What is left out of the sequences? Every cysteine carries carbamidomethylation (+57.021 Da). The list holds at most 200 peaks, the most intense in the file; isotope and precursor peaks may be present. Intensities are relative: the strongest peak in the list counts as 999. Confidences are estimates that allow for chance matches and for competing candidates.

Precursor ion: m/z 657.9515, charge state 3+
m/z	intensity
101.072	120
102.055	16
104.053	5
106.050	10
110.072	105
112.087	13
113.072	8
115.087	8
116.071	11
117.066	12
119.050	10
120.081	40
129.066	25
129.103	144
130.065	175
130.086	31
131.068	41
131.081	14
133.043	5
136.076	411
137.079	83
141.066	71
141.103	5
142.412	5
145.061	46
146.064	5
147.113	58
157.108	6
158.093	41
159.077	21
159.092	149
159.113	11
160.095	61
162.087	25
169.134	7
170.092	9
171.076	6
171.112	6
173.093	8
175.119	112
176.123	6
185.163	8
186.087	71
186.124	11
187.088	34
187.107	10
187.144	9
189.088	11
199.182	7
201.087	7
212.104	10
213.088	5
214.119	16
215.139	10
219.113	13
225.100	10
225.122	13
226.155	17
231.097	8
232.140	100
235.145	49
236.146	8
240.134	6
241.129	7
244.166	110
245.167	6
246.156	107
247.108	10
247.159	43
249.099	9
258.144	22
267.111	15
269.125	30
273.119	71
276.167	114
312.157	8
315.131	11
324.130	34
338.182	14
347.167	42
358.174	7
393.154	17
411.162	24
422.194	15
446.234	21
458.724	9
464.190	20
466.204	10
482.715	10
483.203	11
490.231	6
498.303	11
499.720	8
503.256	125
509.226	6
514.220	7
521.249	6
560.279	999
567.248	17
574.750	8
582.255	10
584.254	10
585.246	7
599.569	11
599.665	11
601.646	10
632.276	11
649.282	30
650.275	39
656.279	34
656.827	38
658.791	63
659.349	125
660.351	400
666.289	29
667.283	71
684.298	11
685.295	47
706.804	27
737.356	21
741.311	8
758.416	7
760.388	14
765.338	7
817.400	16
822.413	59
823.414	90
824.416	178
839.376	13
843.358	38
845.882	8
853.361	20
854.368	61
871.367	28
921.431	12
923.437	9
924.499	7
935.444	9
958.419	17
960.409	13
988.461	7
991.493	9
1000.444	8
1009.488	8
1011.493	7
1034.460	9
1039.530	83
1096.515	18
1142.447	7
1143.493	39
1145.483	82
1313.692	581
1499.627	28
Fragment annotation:
y1	175.119
y2	232.140
y3	347.167
y4	446.234
y6	737.356
y8	988.461
y9(2+)	574.750
y10(2+)	656.279
y11(2+)	706.804
y12	1499.627
y13(2+)	843.358
b2	159.077
y1-H2O	157.108
y1-NH3	158.093
y12-H2O(2+)	741.311
b2-H2O	141.066
b3-H2O	269.125
a2	131.081
imm Q	101.072
imm H	110.072
imm R-NH3	112.087
imm C(cam)	133.043
imm Y	136.076
imm W	159.092
imm Y M+1	137.079
y1 M+1	176.123
Top candidate: GTQWSTYCNHYQVN[+0.9840]GR
Conf.: 0.98
Modified residues: deamidation on N14 | Formula: C84H118N26O28S | Calculated monoisotopic mass: 1970.8330 Da | Precursor error: -0.1 ppm | Bonds covered: 12 of 15 | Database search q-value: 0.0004 | Protein: Argonaute-like protein (Tb10.406.0020, Q389P5) | Observed mass: 1970.833 Da | Order not fixed by the main ion series: G1-T2, N9-H10, Y11-Q12

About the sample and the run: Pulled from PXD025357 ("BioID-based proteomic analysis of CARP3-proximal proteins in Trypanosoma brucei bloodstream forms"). Sample source (organism): Trypanosoma brucei. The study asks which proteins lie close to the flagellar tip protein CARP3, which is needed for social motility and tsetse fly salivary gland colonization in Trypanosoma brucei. Digested with trypsin. Source instrument: Q Exactive. Note that fragments of known charge are reported as if singly charged.